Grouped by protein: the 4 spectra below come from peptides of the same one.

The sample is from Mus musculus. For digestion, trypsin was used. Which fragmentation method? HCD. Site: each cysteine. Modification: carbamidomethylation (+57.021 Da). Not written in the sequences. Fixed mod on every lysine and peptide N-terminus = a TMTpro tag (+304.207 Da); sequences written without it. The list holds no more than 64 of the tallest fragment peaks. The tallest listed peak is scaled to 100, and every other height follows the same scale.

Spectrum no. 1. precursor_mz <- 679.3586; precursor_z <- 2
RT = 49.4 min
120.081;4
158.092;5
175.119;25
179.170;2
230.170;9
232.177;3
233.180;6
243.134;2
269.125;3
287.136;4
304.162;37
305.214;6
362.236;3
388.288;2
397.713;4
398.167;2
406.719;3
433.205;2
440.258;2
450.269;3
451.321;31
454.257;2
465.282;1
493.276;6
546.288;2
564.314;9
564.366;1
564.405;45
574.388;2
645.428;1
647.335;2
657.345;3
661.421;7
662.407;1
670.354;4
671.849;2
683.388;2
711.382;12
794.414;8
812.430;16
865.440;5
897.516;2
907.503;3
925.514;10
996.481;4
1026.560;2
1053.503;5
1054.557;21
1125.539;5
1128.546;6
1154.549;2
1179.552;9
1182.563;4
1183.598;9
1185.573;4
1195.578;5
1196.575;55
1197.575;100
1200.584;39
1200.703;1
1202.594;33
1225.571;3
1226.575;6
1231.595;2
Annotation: 120.081 is imm. F; 158.092 is y1-NH3+; 175.119 is y1+; 287.136 is y2-NH3+; 304.162 is y2+; 305.214 is whole tag; 362.236 is b1+; 433.205 is y3+; 465.282 is a2+; 493.276 is b2+; 546.288 is y4+; 564.314 is b3+; 647.335 is y5+; 670.354 is precursor-H2O++; 683.388 is a4+; 711.382 is b4+; 812.430 is b5+; 865.440 is y7+; 897.516 is a6+; 907.503 is b6-H2O+; 925.514 is b6+; 996.481 is y8+; 1026.560 is a7+; 1054.557 is b7+; 1183.598 is b8+
Leading candidate: GMAFTLEER
Probability: 99%

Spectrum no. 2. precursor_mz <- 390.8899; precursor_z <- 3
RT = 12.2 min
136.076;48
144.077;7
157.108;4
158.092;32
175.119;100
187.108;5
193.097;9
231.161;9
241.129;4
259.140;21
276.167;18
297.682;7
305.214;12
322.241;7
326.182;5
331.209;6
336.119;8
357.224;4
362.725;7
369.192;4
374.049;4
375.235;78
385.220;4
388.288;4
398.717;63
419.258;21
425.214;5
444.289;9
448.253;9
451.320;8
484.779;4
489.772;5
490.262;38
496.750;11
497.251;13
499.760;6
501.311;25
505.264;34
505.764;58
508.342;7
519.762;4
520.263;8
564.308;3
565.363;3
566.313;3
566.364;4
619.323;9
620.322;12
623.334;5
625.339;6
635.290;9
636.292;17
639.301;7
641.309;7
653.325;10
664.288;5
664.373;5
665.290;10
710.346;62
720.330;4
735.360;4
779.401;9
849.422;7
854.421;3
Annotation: 136.076 is imm. Y; 157.108 is y1-H2O+; 158.092 is y1-NH3+; 175.119 is y1+; 231.161 is b1++; 259.140 is y2-NH3+; 276.167 is y2+; 305.214 is whole tag; 336.119 is int. GYD; 357.224 is y3-H2O+; 375.235 is y3+; 398.717 is b4++; 448.253 is b5++; 489.772 is b6-H2O++; 490.262 is y4+; 501.311 is b2-NH3+; 653.325 is y5+; 664.373 is b3-NH3+; 710.346 is y6+; 779.401 is b4-NH3+
Leading candidate: RGYDVTR
Probability: 99%

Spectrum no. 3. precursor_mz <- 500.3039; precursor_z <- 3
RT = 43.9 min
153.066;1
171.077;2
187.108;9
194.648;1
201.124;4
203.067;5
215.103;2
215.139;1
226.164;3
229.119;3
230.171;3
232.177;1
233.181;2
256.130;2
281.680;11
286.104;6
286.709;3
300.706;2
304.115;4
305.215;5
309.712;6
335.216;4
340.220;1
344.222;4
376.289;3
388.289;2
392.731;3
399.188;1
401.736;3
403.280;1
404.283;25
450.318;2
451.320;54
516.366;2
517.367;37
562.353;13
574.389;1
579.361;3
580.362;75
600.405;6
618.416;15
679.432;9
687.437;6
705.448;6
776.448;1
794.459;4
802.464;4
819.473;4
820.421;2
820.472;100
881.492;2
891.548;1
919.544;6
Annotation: 187.108 is int. DV-CO; 201.124 is int. VE-CO; 203.067 is int. SD; 215.103 is int. DV; 215.139 is int. LT; 226.164 is y1++; 229.119 is int. VE; 281.680 is y2-H2O++; 286.104 is int. TSD-H2O; 304.115 is int. TSD; 305.215 is whole tag; 340.220 is y3++; 376.289 is a1+; 404.283 is b1+; 451.320 is y1+; 517.367 is b2+; 562.353 is y2-H2O+; 580.362 is y2+; 600.405 is b3-H2O+; 618.416 is b3+; 679.432 is y3+; 687.437 is b4-H2O+; 705.448 is b4+; 776.448 is y4-H2O+; 794.459 is y4+; 802.464 is b5-H2O+; 820.472 is b5+; 881.492 is y5+; 891.548 is a6+; 919.544 is b6+
Leading candidate: VLTSDVEK
Probability: 99%

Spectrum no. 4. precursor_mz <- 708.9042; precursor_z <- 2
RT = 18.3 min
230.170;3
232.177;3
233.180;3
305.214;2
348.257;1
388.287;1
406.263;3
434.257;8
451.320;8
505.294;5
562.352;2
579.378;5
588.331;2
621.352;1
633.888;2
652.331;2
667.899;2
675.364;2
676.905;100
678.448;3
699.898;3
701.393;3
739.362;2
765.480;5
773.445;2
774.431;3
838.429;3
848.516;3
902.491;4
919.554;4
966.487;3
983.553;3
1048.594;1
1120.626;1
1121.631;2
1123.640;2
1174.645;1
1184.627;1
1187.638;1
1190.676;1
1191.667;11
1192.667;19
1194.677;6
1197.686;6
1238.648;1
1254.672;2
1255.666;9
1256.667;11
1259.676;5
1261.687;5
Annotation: 305.214 is whole tag; 406.263 is a1+; 434.257 is b1+; 451.320 is y1+; 505.294 is b2+; 562.352 is y2-NH3+; 579.378 is y2+; 588.331 is b3-CH4SO+; 652.331 is b3+; 675.364 is b4-CH4SO+; 676.905 is precursor-CH4SO++; 678.448 is y3+; 699.898 is precursor-H2O++; 739.362 is b4+; 765.480 is y4+; 774.431 is b5-CH4SO+; 838.429 is b5+; 848.516 is y5-CH4SO+; 902.491 is b6-CH4SO+; 919.554 is y6-CH4SO+; 966.487 is b6+; 983.553 is y6+
Leading candidate: EAM[Oxidation]SVQK
Probability: 99%

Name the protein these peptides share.
NADP-dependent malic enzyme, mitochondrial (Me3, Q8BMF3).

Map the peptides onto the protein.
RGYDVTR (49-55), GMAFTLEER (62-70), VLTSDVEK (124-131), EAMSVQK (597-603).

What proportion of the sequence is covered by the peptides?
Sequence coverage is 5% (31 of 604 residues).